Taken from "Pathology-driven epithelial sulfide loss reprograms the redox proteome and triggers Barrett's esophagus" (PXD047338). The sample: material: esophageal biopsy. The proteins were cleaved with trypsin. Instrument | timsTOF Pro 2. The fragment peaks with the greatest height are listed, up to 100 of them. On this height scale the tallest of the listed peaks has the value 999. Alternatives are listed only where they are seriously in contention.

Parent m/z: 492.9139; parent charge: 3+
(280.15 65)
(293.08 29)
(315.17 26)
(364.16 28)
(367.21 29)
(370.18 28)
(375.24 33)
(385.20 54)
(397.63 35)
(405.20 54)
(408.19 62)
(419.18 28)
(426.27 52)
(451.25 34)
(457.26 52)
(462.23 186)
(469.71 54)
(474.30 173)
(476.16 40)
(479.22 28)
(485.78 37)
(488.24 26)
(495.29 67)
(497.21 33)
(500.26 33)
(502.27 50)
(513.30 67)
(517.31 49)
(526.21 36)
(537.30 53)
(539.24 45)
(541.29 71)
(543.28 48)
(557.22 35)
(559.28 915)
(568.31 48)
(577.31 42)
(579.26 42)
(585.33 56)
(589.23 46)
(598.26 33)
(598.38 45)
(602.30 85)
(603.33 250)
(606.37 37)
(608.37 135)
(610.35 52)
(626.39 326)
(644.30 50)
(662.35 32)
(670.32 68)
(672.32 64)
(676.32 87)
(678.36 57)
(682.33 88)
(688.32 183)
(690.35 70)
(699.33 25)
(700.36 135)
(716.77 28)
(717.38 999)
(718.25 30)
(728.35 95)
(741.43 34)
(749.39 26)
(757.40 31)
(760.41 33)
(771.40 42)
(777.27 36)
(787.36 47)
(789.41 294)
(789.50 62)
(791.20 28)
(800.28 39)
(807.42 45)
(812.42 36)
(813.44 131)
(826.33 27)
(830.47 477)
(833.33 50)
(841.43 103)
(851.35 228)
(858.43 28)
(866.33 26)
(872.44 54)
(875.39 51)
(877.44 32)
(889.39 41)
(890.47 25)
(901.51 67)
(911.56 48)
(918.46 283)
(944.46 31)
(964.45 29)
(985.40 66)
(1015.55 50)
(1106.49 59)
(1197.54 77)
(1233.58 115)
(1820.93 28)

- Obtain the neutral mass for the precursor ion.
  1475.720 Da, found by subtracting 1.00728 from the m/z and multiplying the difference by 3.

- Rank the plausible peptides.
  KPTVSIM(+31.99)EPGETR
How sure: 90%

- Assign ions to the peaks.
  280.15 y5²⁺, 364.16 int. SIM(+31.99), 426.27 b4, 462.23 y4, 495.29 b5-H2O, 513.30 b5, 559.28 y5, 608.37 b6-H2O, 626.39 b6, 670.32 y6-H2O, 688.32 y6, 771.40 b7-H2O, 789.41 b7, 833.33 y7-H2O, 851.35 y7, 890.47 a8, 918.46 b8, 964.45 y8, 1233.58 y11-H2O

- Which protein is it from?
  Tripartite motif-containing protein 29 (TRIM29, Q14134), residues 137 to 149.

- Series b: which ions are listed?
  b4, b5, b6, b7 and b8.